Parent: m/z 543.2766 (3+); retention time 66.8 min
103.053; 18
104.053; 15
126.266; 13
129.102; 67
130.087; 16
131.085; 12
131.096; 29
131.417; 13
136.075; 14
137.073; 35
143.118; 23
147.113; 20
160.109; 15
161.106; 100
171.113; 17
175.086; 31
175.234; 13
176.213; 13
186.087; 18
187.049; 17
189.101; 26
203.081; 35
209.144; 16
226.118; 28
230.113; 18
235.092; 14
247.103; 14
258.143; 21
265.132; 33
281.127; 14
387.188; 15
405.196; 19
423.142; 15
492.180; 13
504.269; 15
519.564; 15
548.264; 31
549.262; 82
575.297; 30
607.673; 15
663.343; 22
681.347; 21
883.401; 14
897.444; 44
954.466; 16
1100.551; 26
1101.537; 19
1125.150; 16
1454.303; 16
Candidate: GGAVDKPAEEVAVEEK (prob. 0.90)
PTMs: none; Share of listed intensity explained: 24%; Precursor neutral mass: 1626.808 Da; Residues the ladder does not order: G1-A3, V4-K6, P7-E10
Fragment annotation: 129.102 (y1-H2O), 575.297 (y5), 1100.551 (y10), 663.343 (y12-H2O(2+)), 258.143 (y2-H2O), 147.113 (y1), 405.196 (y3), 186.087 (b3), 130.087 (y1-NH3), 954.466 (b10), 504.269 (y4), 387.188 (y3-H2O)

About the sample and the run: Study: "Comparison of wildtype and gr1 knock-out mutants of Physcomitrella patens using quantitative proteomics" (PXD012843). Derived from Physcomitrium patens. The protease here was trypsin. The mass spectrometer used was Q Exactive, with HCD as the fragmentation method.